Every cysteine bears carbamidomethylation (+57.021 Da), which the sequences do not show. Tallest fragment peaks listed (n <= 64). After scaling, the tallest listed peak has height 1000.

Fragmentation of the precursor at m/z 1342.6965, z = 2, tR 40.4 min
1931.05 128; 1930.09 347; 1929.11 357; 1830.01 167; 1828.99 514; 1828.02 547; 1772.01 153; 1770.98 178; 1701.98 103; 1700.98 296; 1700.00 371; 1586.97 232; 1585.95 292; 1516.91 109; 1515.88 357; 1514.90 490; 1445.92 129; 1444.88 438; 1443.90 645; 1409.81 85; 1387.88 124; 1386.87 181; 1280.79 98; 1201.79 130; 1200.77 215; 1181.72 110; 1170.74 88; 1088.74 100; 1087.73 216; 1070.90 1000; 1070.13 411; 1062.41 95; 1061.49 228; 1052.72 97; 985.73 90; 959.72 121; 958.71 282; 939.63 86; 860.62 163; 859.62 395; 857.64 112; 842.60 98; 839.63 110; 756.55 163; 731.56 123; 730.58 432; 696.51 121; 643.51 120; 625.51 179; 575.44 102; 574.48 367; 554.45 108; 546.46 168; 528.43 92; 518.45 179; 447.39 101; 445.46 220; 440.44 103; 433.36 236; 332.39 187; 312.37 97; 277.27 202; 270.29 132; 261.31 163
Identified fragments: 261.31 (y2+ +NK), 332.39 (y3+ +A), 445.46 (y4+ +L), 574.48 (y5+ +E), 730.58 (y7+ +GV), 859.62 (y8+ +E), 958.71 (y9+ +V), 1087.73 (y10+ +E), 1200.77 (y11+ +L), 1386.87 (y13+ +GE), 1443.90 (y14+ +G), 1514.90 (y15+ +A), 1585.95 (y16+ +A), 1700.00 (y17+ +N), 1770.98 (y18+ +A), 1828.02 (y19+ +G), 1929.11 (y20+ +T), 1070.13 (y22++ +PL), 270.29 (b3+ +IGV), 546.46 (b5+ +FE), 643.51 (b6+ +P), 756.55 (b7+ +L), 857.64 (b8+ +T), 985.73 (b10+ +GA), 1170.74 (b12+ +NA), 842.60 (y8-NH3+), 528.43 (b5-H2O+), 625.51 (b6-H2O+), 839.63 (b8-H2O+), 1280.79 (b14-H2O+), 518.45 (a5+), 575.44 (y5+ iso1), 731.56 (y7+ iso1), 860.62 (y8+ iso1), 959.72 (y9+ iso1), 1088.74 (y10+ iso1), 1201.79 (y11+ iso1), 1387.88 (y13+ iso1), 1444.88 (y14+ iso1), 1515.88 (y15+ iso1), 1586.97 (y16+ iso1), 1700.98 (y17+ iso1), 1772.01 (y18+ iso1), 1828.99 (y19+ iso1), 1930.09 (y20+ iso1)
Peptide call: IGVFEPLTGANAAGGELEVEGVELANK (99%)
Mods: none; Mass error: +3.0 ppm; Cleavages seen: 20 of 26; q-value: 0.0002; Observed mass: 2683.378 Da; Stretches of unproven order: I1-V3, F4-E5, G15-E16, G21-V22, N26-K27

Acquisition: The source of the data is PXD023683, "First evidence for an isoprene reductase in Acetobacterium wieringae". Sample details: organism: enrichment culture (Acetobacterium wieringae and Comamonas sp.); material: cells; medium: H2/bicarbonate minimal medium; treatment: isoprene; time: 10 days. Protein digestion was performed with trypsin. Data were collected with HCD fragmentation on Orbitrap Fusion Lumos. Fragment masses are of low resolution, good to about 0.5 m/z.